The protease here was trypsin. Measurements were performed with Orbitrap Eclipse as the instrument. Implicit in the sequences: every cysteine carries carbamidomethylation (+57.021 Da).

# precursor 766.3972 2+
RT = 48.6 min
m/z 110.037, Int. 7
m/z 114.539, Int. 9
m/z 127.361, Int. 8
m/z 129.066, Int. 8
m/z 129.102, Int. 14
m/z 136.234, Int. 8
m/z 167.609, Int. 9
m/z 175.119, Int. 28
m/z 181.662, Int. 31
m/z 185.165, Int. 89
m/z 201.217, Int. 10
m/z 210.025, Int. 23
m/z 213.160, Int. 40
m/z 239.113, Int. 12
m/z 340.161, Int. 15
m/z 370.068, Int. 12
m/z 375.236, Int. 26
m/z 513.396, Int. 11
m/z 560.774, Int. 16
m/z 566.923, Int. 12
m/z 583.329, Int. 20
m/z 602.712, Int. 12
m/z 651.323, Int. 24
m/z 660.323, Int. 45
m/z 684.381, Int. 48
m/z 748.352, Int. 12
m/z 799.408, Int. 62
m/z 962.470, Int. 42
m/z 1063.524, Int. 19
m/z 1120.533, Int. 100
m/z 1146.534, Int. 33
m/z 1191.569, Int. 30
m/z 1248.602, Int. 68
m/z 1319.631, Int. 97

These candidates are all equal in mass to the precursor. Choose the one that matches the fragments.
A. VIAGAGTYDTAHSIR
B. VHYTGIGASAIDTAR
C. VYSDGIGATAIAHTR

Result: A, VIAGAGTYDTAHSIR. Matches (b and y ions) = 14 for A, 2 for B and 1 for C.

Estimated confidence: 0.99
Identified fragments: [(1120.53, "y10"), (1319.63, "y13"), (185.17, "a2"), (1248.60, "y12"), (799.41, "y7"), (684.38, "y6"), (660.32, "y13²⁺"), (962.47, "y8"), (213.16, "b2"), (1191.57, "y11"), (175.12, "y1"), (375.24, "y3"), (651.32, "y13-H2O²⁺"), (583.33, "y5"), (1063.52, "y9"), (560.77, "y10²⁺"), (129.07, "internal-AG")]